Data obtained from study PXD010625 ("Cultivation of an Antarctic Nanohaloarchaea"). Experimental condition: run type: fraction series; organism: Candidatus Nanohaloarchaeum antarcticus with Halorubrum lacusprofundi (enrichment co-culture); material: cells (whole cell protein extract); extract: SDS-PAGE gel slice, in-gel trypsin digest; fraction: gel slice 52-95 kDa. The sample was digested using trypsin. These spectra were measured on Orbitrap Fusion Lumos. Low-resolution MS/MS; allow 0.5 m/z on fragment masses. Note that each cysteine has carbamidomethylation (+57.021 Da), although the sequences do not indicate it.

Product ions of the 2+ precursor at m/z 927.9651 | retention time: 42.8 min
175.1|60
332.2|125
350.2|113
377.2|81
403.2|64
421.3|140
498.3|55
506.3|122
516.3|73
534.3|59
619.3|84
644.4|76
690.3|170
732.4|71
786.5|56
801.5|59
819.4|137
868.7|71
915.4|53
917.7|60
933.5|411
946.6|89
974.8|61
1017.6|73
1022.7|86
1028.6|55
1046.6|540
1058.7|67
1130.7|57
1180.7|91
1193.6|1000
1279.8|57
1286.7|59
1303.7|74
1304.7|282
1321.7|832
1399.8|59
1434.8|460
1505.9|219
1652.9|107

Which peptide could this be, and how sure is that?
TTFALQFLNEALESDR [0.99]

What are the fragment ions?
ion	m/z
b3-H2O+	332.2
b3+	350.2
y3+	377.2
b4-H2O+	403.2
b4+	421.3
y4+ or a5+	506.3
b5-H2O+	516.3
b5+	534.3
y5+	619.3
b6-H2O+	644.4
y6+	690.3
y7-H2O+	801.5
y7+	819.4
y15-H2O++	868.7
y8-H2O+	915.4
y8+	933.5
y9-H2O+	1028.6
y9+	1046.6
y10+	1193.6
y11-H2O+	1303.7
y11-NH3+	1304.7
y11+	1321.7
y12+	1434.8
y13+	1505.9
y14+	1652.9